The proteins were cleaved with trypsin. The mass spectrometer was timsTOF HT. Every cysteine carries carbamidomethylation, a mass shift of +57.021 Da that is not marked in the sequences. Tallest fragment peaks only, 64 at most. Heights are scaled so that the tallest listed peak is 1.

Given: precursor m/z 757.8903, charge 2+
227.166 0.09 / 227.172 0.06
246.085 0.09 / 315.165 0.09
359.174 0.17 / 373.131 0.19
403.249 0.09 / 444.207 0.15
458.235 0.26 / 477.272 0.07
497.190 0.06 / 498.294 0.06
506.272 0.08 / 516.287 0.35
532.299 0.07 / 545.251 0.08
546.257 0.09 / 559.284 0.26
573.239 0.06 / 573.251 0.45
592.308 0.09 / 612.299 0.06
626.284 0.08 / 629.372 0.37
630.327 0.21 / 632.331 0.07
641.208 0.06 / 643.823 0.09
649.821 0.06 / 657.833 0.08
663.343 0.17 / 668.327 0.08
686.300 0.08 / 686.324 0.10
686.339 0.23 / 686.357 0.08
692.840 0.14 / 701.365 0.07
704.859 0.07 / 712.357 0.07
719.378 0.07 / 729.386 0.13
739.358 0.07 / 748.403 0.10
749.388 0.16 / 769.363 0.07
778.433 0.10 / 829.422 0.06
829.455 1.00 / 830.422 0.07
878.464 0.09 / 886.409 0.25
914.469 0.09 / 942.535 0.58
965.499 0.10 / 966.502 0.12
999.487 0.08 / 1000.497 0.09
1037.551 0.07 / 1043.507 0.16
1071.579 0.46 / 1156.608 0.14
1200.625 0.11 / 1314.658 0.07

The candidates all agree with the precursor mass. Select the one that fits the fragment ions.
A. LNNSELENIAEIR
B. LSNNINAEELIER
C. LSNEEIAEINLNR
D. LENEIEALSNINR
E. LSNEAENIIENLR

LSNEEIAEINLNR (C). In terms of matched b and y ions, the counts are 1 for A, 5 for B, 14 for C, 3 for D and 7 for E.

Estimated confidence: very high, 99%
Peaks accounted for: 315.165 b3, 444.207 b4, 516.287 y4, 573.251 b5, 592.308 y10-NH3 2+, 629.372 y5, 657.833 y11 2+, 668.327 b6-H2O, 686.339 b6, 692.840 y12-NH3 2+, 739.358 b7-H2O, 749.388 precursor-NH3 2+, 829.455 y7, 886.409 b8, 942.535 y8, 999.487 b9, 1000.497 b9 isotope, 1071.579 y9, 1200.625 y10, 1314.658 y11